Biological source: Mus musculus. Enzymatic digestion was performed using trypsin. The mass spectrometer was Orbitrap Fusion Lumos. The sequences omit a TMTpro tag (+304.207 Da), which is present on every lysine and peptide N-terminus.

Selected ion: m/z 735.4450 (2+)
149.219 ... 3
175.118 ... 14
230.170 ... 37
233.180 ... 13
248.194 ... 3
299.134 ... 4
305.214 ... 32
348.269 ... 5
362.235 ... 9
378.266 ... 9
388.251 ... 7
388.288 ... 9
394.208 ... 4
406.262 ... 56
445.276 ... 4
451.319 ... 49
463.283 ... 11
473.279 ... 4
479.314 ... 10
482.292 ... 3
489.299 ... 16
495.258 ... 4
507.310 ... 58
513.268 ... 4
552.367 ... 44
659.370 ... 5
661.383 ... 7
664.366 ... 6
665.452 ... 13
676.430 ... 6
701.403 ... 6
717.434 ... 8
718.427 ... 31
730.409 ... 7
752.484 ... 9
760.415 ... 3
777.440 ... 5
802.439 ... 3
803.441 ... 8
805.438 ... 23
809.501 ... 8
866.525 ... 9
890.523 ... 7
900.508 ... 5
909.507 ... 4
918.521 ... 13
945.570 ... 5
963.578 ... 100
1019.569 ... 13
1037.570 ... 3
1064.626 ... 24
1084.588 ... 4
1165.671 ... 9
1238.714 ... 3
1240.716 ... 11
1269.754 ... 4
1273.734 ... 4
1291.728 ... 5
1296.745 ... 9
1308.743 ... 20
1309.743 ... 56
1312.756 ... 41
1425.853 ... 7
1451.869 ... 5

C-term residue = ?
Lysine [K].

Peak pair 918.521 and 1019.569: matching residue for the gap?
The separation is 101.048, consistent with threonine (T) at residue mass 101.048.

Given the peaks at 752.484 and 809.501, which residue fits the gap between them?
The gap comes to 57.017. The residue that fits is glycine (G), residue mass 57.021.

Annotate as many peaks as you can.
- y(1), 451.319
- y(2), 552.367
- y(3), 665.452
- y(4), 752.484
- y(5), 809.501
- y(6), 866.525
- y(7), 963.578
- y(7)²⁺, 482.292
- y(8), 1064.626
- b(1), 406.262
- b(2), 507.310
- b(4), 661.383
- b(6), 805.438
- b(7), 918.521
- b(8), 1019.569
- y(7)-H2O, 945.570
- b(2)-H2O, 489.299
- b(7)-H2O, 900.508
- a(1), 378.266
- a(2), 479.314
- a(6), 777.440
- a(7), 890.523
- internal-PGGS, 299.134
- internal-PGGSIT, 513.268
- whole tag, 305.214

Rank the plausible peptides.
TTPGGSITK
ID confidence: 99%

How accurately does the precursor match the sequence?
The deviation from the calculated m/z of 735.4446 is +0.5 ppm.

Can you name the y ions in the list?
y1, y2, y3, y4, y5, y6, y7 and y8.

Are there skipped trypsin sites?
No missed cleavages.